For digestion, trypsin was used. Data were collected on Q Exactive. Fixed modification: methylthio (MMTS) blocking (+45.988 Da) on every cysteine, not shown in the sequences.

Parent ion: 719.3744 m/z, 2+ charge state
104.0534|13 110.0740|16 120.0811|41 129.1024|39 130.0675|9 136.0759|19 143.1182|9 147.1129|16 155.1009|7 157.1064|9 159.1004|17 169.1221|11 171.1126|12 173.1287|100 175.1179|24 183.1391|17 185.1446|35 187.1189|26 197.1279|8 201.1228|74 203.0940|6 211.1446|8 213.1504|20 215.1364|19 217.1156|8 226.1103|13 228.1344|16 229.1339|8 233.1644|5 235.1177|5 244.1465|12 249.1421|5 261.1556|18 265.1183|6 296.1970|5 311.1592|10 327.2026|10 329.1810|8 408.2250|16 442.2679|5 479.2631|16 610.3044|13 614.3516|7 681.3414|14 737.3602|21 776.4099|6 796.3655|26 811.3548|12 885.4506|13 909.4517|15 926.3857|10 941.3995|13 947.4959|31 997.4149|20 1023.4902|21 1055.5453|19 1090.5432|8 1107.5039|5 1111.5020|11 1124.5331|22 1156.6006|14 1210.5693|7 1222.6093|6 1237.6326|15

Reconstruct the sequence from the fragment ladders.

Precursor record: m/z 719.3744 | charge 2+ | neutral mass 1436.734 Da.

y ladder, starting at 19.018 for water plus a proton, read from the C-terminus:
y1 147.1129: +128.0951 = K
y2 261.1556: +114.0427 = N
y3 408.2250: +147.0694 = F
y4 479.2631: +71.0381 = A
y5 610.3044: +131.0413 = M
y6 681.3414: +71.0370 = A
y7 796.3655: +115.0241 = D
y8 909.4517: +113.0862 = L/I
y9 1023.4902: +114.0385 = N
y10 1124.5331: +101.0429 = T
y11 1237.6326: +113.0995 = L/I
From the last y ion up to MH+: 200.11 = a mass that would fit L/I + S, or T + V

Together the steps give (200.11 Da)LTNLDAMAFNK, with each open stretch written as its mass. I and L are not distinguished.

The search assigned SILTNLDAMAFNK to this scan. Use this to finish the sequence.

Gap 200.11 -> SI (200.116)
The whole peptide comes to 1436.733 Da, against 1436.734 measured.

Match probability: 0.99
Assignments: 104.0534 imm M; 120.0811 imm F; 129.1024 y1-H2O; 147.1129 y1; 173.1287 a2; 201.1228 b2; 228.1344 internal NL; 261.1556 y2; 296.1970 b3-H2O; 329.1810 internal LTN; 408.2250 y3; 442.2679 internal ILTN; 479.2631 y4; 610.3044 y5; 681.3414 y6; 796.3655 y7; 909.4517 y8; 1023.4902 y9; 1107.5039 y10-NH3; 1124.5331 y10; 1237.6326 y11